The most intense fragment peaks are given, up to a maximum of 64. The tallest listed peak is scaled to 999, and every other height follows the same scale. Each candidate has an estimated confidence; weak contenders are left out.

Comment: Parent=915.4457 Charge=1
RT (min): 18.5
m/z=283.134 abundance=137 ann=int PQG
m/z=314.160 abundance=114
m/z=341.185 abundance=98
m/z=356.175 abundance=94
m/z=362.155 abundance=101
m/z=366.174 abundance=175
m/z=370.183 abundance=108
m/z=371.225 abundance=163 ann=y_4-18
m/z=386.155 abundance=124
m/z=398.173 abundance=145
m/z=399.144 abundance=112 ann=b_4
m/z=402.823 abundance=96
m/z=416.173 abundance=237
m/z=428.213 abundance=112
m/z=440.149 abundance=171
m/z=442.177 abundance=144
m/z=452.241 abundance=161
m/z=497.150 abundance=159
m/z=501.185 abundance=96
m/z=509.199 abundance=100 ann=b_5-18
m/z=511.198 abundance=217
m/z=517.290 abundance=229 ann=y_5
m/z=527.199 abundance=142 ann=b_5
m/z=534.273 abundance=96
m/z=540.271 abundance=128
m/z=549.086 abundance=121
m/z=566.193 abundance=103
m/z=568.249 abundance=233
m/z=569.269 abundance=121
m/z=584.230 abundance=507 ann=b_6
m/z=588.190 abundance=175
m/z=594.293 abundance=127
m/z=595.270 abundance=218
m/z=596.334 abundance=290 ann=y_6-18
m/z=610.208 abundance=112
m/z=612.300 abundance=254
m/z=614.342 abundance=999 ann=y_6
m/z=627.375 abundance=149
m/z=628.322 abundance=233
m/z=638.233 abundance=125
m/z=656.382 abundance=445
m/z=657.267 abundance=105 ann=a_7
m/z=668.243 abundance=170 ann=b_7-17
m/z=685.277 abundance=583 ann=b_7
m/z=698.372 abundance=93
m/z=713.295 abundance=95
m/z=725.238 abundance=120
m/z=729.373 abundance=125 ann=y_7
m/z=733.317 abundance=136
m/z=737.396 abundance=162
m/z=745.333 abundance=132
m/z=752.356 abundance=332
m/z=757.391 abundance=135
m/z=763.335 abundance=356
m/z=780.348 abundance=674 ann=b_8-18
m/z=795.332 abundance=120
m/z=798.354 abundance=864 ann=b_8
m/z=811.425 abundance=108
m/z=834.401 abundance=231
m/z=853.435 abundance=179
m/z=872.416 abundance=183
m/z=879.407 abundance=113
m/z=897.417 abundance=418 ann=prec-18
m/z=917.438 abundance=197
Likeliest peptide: GEDPQGTLV (90%)
Calculated monoisotopic mass: 914.4345 Da | Source protein: Tensin-3 (TNS3, Q68CZ2) | Residues: 530-538 | Neutral mass: 914.438 Da | Residues whose order the peaks leave open: G1-E2

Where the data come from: In terms of species, the sample is from Homo sapiens. The sample: material: pleural effusion cells; clinical group: epithelioid malignant pleural mesothelioma; extract: HLA class I peptides (W6/32 immunoprecipitation). Undigested sample; no protease applied. The spectra were recorded on Bruker Daltonics timsTOF series.